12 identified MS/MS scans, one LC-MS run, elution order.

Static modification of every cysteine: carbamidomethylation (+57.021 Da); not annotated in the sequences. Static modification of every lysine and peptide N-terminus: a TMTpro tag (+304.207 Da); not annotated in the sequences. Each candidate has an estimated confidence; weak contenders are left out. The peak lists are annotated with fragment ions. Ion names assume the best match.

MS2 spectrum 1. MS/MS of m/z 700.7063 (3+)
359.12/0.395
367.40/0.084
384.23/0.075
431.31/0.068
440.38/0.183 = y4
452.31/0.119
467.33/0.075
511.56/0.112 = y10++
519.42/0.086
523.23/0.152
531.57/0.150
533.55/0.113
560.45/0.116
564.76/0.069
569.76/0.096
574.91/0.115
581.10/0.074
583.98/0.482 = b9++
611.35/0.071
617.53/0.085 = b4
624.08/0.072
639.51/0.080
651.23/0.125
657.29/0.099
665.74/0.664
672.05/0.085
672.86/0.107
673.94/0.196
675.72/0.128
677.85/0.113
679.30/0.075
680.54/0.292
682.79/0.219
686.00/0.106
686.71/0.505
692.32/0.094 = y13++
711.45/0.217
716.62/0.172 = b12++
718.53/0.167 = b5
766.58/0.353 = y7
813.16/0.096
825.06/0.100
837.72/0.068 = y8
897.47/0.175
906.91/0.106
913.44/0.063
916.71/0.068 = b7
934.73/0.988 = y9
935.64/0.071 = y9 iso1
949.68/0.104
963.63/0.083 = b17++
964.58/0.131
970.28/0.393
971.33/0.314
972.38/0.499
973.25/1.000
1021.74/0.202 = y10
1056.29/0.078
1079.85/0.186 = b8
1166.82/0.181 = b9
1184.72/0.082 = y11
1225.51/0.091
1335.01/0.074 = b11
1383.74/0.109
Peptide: GPASTPTYSPAPTQPAPR - 90%
Formula: C87[13C]7H147N23[15N]2O29
Precursor neutral mass: 2099.097 Da

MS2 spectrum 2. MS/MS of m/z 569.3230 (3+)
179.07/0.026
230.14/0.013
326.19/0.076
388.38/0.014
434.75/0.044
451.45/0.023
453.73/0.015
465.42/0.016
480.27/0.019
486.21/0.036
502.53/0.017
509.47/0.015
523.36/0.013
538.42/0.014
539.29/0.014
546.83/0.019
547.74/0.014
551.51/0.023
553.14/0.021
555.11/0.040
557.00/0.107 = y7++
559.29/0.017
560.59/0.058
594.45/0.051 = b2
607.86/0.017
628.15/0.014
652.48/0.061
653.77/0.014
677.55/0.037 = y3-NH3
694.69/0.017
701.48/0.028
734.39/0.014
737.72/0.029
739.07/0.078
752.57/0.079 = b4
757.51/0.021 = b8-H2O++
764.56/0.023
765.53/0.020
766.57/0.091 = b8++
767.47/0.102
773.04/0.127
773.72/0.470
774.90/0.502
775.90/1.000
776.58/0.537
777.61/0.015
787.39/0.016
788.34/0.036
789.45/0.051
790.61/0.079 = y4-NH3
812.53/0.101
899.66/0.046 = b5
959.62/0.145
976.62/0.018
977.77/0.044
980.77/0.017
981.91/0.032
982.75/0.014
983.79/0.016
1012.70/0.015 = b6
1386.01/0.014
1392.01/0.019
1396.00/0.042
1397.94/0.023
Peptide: CESAFLSKR - 90%
Formula: C62[13C]14H126N16[15N]4O21S
Precursor neutral mass: 1704.947 Da

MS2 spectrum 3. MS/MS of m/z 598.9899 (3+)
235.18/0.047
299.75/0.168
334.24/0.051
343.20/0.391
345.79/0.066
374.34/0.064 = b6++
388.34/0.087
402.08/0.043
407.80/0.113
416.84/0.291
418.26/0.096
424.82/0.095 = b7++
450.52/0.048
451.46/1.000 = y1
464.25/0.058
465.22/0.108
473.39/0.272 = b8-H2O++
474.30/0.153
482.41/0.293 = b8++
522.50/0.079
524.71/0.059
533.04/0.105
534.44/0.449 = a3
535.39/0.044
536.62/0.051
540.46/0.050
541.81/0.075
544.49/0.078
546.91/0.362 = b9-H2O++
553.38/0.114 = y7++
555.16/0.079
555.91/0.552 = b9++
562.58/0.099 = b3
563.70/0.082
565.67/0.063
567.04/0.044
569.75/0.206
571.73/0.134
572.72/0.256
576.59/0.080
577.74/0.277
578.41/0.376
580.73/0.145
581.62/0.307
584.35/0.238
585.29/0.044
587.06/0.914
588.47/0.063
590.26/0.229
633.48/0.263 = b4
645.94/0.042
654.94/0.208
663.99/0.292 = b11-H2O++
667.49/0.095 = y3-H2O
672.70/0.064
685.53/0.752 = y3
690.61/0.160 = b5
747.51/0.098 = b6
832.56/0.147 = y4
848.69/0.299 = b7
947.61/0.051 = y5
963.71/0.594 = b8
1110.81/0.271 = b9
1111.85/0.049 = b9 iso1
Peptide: LGSAGGTDFSM[Oxidation]K - 99%
Formula: C65[13C]14H129N15[15N]4O25S
Precursor neutral mass: 1793.948 Da

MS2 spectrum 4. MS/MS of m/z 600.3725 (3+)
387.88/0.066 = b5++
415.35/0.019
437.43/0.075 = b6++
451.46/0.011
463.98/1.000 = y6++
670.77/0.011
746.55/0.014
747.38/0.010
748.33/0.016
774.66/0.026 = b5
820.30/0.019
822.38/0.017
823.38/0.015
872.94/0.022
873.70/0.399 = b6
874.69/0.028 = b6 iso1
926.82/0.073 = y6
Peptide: QVGNAVPPPLAK - 90%
Formula: C70[13C]14H141N17[15N]4O21
Precursor neutral mass: 1798.096 Da

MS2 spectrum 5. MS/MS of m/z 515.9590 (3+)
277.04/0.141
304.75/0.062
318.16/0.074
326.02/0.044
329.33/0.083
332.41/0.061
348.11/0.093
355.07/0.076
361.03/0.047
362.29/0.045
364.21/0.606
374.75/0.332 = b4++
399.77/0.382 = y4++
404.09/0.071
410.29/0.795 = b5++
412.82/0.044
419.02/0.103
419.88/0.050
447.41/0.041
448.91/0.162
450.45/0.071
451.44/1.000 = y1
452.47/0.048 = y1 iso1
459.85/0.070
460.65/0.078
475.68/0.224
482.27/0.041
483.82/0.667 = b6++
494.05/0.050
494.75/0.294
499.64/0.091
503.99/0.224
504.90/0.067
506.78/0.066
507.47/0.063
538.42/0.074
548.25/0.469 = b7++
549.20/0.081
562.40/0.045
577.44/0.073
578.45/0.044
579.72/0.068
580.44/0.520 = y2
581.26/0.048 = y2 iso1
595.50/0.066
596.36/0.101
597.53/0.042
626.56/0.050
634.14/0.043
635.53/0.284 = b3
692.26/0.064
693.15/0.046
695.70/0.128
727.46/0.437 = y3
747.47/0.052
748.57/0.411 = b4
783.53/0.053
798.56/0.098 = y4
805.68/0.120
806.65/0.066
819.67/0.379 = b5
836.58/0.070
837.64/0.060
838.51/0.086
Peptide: VACIAM[Oxidation]EK - 99%
Formula: C54[13C]14H118N12[15N]4O19S2
Precursor neutral mass: 1544.855 Da

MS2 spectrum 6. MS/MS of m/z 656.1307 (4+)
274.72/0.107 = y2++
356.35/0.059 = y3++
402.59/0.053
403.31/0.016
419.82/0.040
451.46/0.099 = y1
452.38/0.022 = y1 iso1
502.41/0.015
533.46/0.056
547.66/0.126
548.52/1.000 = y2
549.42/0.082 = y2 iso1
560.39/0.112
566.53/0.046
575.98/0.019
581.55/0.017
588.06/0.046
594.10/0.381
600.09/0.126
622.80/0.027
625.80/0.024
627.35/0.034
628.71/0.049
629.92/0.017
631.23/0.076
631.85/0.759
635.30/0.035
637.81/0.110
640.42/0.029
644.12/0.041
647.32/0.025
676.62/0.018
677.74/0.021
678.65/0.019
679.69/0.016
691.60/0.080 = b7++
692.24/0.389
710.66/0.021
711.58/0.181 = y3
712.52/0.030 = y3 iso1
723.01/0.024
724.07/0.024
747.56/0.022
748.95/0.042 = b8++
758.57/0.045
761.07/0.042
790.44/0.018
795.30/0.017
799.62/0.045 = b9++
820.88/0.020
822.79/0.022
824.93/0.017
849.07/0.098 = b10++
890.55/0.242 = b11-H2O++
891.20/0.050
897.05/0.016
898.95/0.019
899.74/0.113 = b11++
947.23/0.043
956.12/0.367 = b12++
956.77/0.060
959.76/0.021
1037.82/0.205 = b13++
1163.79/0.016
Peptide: TKPPEGYDTVTLYPK - 99%
Formula: C103[13C]21H196N20[15N]6O34
Precursor neutral mass: 2620.494 Da

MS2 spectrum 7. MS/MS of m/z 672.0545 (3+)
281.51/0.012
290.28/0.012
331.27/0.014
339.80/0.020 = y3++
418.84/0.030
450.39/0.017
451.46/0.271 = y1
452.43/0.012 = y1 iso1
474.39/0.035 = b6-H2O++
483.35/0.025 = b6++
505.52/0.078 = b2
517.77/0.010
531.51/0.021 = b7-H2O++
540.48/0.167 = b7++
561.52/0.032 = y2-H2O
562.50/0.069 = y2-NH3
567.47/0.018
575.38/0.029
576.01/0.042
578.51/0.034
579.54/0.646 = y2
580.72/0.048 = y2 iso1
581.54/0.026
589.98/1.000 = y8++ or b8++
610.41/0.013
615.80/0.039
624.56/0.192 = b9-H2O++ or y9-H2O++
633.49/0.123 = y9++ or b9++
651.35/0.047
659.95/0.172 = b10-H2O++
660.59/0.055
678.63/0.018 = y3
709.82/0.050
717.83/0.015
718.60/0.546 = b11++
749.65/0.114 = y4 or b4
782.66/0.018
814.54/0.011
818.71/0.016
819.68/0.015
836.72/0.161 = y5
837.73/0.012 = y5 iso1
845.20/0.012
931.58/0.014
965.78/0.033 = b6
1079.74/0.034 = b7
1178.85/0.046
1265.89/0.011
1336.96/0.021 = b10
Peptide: SLPFSENVSAVQK - 99%
Formula: C78[13C]14H150N18[15N]4O27
Precursor neutral mass: 2013.142 Da

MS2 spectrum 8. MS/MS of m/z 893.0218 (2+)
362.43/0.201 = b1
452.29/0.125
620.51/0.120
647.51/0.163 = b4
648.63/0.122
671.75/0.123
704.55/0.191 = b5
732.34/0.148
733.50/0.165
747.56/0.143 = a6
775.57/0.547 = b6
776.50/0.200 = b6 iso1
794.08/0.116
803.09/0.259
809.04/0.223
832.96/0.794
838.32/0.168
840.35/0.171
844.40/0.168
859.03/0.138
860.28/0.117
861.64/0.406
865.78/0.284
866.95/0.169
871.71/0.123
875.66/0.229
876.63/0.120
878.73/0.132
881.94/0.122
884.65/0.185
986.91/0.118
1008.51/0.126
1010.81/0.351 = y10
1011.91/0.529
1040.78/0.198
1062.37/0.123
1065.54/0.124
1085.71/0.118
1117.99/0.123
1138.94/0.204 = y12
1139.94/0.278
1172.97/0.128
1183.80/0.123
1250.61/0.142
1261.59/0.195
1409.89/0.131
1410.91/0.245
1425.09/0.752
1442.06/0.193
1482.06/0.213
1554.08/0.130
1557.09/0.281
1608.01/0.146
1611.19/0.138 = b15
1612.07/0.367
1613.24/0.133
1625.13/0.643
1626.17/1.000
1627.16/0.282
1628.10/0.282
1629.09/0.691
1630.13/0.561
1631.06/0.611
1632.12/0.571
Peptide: GPGMGAPLVSVAVVAR - 90%
Formula: C73[13C]7H138N20[15N]2O21S
Precursor neutral mass: 1784.029 Da

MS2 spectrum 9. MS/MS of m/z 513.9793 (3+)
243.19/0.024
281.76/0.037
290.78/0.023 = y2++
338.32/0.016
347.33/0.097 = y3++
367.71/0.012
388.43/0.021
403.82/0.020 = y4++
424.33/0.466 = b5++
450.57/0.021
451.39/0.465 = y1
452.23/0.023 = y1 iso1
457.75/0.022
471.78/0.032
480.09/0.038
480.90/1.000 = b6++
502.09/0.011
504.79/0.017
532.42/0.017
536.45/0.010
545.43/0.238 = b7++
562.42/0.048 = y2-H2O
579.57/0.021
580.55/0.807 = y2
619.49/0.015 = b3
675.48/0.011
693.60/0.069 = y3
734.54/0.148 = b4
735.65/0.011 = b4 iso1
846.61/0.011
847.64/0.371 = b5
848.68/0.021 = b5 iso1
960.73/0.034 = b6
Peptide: NLSDLLEK - 99%
Formula: C56[13C]14H120N12[15N]4O21
Precursor neutral mass: 1538.916 Da

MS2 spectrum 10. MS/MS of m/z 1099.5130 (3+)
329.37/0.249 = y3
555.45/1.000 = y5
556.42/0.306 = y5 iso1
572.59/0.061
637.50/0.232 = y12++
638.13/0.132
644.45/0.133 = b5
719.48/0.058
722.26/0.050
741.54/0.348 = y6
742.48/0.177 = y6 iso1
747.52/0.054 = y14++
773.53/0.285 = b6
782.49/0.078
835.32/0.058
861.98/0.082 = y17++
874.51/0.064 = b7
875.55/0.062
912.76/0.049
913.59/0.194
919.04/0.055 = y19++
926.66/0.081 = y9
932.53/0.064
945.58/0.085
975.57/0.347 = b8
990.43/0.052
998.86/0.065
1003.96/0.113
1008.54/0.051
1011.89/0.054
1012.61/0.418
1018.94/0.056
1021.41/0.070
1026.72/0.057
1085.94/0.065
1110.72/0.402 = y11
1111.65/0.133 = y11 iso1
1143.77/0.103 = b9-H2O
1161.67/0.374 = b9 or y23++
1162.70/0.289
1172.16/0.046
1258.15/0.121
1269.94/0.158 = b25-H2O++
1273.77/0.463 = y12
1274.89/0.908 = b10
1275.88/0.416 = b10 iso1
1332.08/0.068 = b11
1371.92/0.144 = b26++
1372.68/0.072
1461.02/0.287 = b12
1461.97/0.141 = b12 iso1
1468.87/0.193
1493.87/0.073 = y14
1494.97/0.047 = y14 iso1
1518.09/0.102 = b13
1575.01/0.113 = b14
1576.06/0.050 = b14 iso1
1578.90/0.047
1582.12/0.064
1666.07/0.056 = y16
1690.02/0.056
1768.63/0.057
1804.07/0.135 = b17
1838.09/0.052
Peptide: GGGPAETTWLGEGGGGDGYYPSGGAWPEPGR - 99%
Formula: C140[13C]7H207N37[15N]2O48
Precursor neutral mass: 3295.517 Da

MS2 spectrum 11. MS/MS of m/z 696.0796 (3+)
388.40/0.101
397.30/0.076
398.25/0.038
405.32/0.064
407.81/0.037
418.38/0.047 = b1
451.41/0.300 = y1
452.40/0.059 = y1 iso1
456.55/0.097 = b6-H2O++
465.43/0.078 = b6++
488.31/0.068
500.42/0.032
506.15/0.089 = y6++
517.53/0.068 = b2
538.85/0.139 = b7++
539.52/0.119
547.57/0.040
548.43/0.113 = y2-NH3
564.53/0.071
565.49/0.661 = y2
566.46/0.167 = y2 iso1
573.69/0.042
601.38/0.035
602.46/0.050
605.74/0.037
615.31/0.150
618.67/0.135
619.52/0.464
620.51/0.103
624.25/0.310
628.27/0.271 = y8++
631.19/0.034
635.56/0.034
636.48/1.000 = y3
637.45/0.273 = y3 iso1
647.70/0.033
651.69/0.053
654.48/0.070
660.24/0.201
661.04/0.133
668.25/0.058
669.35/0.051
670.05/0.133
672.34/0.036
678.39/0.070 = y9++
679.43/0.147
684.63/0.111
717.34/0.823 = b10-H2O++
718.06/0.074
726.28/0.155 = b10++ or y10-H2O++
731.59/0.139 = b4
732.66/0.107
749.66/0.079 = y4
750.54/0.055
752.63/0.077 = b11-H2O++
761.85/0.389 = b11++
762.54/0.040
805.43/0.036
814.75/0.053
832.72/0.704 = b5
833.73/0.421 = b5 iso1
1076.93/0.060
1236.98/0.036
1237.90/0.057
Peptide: IVTLTPFCTIANK - 99%
Formula: C83[13C]14H162N18[15N]4O25S
Precursor neutral mass: 2085.217 Da

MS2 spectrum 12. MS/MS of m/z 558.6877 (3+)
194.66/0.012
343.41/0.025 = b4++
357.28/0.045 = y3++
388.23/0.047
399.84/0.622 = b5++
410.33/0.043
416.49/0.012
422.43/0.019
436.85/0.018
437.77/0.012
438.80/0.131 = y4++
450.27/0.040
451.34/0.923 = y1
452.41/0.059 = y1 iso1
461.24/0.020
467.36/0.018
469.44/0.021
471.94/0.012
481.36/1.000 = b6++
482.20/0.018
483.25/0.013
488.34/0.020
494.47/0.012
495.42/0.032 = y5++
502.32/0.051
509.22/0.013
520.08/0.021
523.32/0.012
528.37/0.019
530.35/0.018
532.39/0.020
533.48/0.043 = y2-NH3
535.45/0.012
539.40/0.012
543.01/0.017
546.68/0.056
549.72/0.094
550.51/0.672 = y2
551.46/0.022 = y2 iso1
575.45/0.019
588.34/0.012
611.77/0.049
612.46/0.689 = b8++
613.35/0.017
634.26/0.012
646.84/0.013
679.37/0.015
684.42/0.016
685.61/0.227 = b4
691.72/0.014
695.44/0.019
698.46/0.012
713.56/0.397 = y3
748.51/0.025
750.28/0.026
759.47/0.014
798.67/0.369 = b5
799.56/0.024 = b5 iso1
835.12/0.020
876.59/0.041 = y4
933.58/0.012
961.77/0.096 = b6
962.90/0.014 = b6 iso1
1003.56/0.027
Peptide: VPAILYYVK - 99%
Formula: C70[13C]14H134N12[15N]4O18
Precursor neutral mass: 1673.041 Da

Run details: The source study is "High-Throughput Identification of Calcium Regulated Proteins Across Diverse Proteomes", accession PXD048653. Sample organism: Homo sapiens. Conditions of this sample: strain: HEK293T; material: cell lysate, soluble fraction after heating; treatment: thermal gradient 42-62 °C (PISA). Digested with trypsin. Run on Orbitrap Eclipse, fragmented with CID. MS2 resolution: low (0.5 m/z tolerance).